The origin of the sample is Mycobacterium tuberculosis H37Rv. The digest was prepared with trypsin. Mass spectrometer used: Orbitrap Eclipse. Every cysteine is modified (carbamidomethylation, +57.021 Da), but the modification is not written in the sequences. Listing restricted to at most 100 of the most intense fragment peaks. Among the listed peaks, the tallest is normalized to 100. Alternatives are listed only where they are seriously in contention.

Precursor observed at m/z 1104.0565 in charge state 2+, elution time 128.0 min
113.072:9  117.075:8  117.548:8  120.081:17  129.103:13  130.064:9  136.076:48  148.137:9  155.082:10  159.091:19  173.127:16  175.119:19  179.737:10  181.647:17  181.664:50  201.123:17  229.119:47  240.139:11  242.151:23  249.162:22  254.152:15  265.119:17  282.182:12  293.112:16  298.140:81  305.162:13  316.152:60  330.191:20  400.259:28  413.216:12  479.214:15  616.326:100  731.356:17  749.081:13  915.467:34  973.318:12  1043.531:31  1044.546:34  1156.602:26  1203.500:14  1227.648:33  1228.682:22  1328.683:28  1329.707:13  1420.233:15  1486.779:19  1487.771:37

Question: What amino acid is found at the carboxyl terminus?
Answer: R (arginine).

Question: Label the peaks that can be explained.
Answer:
175.12	y1
616.33	y4
731.36	y5
915.47	y7
1043.53	y8
1156.60	y9
1227.65	y10
1328.68	y11
1486.78	y13
229.12	b2
316.15	b3
305.16	y2-NH3
298.14	b3-H2O
201.12	a2
242.15	int IQ
265.12	int YE-CO
293.11	int YE
479.21	int DSLY
120.08	imm(F)
136.08	imm(Y)

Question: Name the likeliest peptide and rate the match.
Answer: IDSLYEGTTAIQALDFFFR, firm

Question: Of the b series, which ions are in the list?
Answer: b2 and b3.